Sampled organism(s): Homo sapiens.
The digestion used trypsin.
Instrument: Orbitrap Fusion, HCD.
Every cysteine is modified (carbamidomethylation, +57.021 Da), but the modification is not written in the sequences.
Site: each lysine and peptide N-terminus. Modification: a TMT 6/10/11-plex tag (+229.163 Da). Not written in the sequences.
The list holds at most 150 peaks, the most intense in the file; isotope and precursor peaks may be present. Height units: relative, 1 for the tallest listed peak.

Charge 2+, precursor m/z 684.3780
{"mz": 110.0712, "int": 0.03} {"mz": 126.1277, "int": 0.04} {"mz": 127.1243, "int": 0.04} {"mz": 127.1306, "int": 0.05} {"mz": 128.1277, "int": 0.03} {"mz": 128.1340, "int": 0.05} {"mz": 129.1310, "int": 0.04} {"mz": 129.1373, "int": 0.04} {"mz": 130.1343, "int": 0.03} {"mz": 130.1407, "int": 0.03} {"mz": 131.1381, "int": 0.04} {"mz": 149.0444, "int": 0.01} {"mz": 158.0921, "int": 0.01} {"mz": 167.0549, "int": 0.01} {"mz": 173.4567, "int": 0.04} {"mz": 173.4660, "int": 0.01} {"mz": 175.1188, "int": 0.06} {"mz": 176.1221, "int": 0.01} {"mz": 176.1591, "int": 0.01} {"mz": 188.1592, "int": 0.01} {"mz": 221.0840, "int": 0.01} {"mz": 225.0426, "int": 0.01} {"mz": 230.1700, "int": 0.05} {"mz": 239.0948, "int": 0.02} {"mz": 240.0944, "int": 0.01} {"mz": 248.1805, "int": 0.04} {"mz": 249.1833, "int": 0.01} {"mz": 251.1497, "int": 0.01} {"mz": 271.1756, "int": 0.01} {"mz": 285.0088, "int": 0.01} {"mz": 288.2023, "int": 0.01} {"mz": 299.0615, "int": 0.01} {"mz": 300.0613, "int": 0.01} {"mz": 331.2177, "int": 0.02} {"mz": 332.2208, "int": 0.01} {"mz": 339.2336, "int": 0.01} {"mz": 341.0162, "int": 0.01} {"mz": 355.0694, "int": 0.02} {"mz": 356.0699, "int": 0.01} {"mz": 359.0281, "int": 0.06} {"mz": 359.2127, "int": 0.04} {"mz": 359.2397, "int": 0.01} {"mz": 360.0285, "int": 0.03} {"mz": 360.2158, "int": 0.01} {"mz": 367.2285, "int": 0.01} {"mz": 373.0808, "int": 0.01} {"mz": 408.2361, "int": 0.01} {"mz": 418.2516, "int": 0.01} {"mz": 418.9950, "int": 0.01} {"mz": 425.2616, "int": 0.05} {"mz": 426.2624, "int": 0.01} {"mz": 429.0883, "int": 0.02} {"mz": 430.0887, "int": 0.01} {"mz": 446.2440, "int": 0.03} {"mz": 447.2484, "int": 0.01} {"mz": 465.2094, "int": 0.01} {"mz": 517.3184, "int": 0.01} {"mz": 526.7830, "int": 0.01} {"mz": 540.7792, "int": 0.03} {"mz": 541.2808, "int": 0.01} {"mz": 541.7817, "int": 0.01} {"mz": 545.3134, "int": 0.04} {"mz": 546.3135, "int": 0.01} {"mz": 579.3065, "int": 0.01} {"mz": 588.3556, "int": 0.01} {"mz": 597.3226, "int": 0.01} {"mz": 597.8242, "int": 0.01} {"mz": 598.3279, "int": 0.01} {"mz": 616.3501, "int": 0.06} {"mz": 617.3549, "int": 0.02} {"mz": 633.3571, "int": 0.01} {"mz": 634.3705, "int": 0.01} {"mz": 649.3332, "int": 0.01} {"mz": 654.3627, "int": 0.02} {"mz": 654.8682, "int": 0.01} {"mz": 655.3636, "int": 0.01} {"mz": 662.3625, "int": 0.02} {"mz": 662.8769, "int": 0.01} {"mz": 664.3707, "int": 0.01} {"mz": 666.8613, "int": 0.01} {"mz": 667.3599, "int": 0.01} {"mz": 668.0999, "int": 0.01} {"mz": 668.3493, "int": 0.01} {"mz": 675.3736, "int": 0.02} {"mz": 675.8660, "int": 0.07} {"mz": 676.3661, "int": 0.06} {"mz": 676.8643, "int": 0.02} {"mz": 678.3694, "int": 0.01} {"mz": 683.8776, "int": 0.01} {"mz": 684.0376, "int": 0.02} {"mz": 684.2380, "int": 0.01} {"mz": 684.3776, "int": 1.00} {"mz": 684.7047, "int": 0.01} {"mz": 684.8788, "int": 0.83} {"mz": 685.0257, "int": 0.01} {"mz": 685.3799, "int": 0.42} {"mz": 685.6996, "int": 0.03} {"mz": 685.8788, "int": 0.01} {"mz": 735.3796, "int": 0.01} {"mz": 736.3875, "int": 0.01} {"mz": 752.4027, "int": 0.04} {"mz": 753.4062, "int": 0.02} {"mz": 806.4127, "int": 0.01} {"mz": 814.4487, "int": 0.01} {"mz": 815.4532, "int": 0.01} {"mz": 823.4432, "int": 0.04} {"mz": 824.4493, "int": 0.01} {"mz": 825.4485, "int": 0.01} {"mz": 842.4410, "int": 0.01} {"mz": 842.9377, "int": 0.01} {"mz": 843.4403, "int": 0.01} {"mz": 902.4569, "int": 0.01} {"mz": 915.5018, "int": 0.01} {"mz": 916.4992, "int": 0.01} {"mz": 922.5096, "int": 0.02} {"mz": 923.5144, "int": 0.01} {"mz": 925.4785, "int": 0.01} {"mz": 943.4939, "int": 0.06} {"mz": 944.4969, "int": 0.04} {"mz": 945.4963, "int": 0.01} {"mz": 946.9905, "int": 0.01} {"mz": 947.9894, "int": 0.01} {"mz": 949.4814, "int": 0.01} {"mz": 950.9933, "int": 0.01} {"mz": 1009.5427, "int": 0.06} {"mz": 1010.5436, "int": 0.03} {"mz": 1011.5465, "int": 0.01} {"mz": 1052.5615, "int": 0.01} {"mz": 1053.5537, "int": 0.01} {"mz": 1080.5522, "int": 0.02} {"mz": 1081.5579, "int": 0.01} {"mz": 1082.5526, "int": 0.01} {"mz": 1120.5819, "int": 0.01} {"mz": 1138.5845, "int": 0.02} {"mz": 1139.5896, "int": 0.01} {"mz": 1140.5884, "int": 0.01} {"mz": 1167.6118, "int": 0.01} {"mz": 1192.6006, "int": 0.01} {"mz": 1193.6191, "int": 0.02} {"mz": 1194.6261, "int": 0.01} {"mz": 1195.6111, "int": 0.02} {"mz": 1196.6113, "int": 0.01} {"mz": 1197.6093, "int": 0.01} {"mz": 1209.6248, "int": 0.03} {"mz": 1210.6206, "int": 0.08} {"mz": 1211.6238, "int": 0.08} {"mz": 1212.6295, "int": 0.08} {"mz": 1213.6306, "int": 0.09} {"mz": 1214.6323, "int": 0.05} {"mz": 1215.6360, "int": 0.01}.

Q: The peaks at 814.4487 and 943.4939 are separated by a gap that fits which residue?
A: A gap of 129.0452 fits glutamate (E), residue mass 129.0426.

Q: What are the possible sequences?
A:
1. ESVAPTEHLR | high, 99%

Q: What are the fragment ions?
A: 110.0712 (immonium H), 126.1277 (reporter), 127.1243 (reporter), 127.1306 (reporter), 128.1277 (reporter), 128.1340 (reporter), 129.1310 (reporter), 129.1373 (reporter), 130.1343 (reporter), 130.1407 (reporter), 131.1381 (reporter), 158.0921 (y1-NH3), 175.1188 (y1), 176.1221 (y1 13C), 230.1700 (cleaved tag), 251.1497 (int HL), 271.1756 (y2-NH3), 288.2023 (y2), 331.2177 (a1), 332.2208 (a1 13C), 359.2127 (b1), 360.2158 (b1 13C), 408.2361 (y3-NH3), 418.2516 (a2), 425.2616 (y3), 426.2624 (y3 13C), 446.2440 (b2), 447.2484 (b2 13C), 465.2094 (int PTEH), 517.3184 (a3), 540.7792 (b8^2), 541.2808 (b8^2 13C), 541.7817 (b8^2 13C2), 545.3134 (b3), 546.3135 (b3 13C), 588.3556 (a4), 597.3226 (b9^2), 597.8242 (b9^2 13C), 598.3279 (b9^2 13C2), 616.3501 (b4), 617.3549 (b4 13C), 675.3736 (prec-H2O^2), 675.8660 (prec-NH3^2), 676.3661 (prec-NH3^2 13C), 676.8643 (prec-NH3^2 13C2), 684.3776 (prec^2), 684.8788 (prec^2 13C), 685.3799 (prec^2 13C2), 685.8788 (prec^2 13C3), 735.3796 (y6-NH3), 736.3875 (y6-NH3 13C), 752.4027 (y6), 753.4062 (y6 13C), 806.4127 (y7-NH3), 814.4487 (b6), 815.4532 (b6 13C), 823.4432 (y7), 824.4493 (y7 13C), 825.4485 (y7 13C2), 915.5018 (a7), 916.4992 (a7 13C), 922.5096 (y8), 923.5144 (y8 13C), 925.4785 (b7-H2O), 943.4939 (b7), 944.4969 (b7 13C), 945.4963 (b7 13C2), 1009.5427 (y9), 1010.5436 (y9 13C), 1011.5465 (y9 13C2), 1052.5615 (a8), 1080.5522 (b8), 1081.5579 (b8 13C), 1082.5526 (b8 13C2)

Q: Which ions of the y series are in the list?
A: y1, y2, y3, y6, y7, y8 and y9.

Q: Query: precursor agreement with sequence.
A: Using the theoretical m/z of 684.3777, one obtains an error of +0.5 ppm.

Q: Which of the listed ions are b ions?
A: b1, b2, b3, b4, b6, b7, b8 and b9.